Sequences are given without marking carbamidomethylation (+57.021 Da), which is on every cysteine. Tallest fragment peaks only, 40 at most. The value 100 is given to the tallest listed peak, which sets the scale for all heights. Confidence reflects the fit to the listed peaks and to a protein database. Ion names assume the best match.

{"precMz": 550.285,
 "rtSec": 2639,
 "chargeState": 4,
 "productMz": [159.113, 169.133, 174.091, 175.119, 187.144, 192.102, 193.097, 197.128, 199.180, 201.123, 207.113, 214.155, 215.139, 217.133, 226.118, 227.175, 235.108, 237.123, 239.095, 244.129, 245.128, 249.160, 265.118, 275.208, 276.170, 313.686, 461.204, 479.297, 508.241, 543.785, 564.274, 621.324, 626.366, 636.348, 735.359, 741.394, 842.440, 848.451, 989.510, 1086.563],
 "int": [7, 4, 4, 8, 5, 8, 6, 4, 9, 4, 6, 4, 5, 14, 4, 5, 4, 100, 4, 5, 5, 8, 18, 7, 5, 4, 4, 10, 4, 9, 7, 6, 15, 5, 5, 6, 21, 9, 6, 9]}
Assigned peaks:
275.208 → y2 +KK
479.297 → y4 +GF
626.366 → y5 +F
313.686 → y5++
741.394 → y6 +D
842.440 → y7 +T
989.510 → y8 +F
1086.563 → y9 +P
543.785 → y9++
265.118 → b2 +TY
237.123 → a2
187.144 → LT-CO internal
197.128 → LT-H2O internal
215.139 → LT internal
217.133 → PF-CO internal
244.129 → DK internal
245.128 → PF internal
276.170 → FK internal
461.204 → PFTD internal
508.241 → TDKY internal
Match: TYLTDKYLNPFTDFGFKK
Confidence in the match: probable, 90%
Other possibilities: n/a
Mods: none
Molecular formula: C106H152N22O29
Bond coverage: 8 of 17
Protein match: Transposase (VSAL_I3043, B6EHE8)
Residues: 2-19
Species: Aliivibrio salmonicida
Measured neutral mass: 2197.111 Da
Order taken from the database: T1-Y2, L3-N9, G15-F16

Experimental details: Sample source (organism): Aliivibrio salmonicida LFI1238. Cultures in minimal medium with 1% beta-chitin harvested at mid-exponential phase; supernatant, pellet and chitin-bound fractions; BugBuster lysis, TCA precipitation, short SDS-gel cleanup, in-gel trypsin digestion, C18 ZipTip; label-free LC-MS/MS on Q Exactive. Sample details: strain: LFI1238; medium: minimal medium with 1% beta-chitin as sole carbon source; time: mid-exponential phase. Protease for the digest: trypsin. Fragment spectra were generated by HCD and measured on Q Exactive.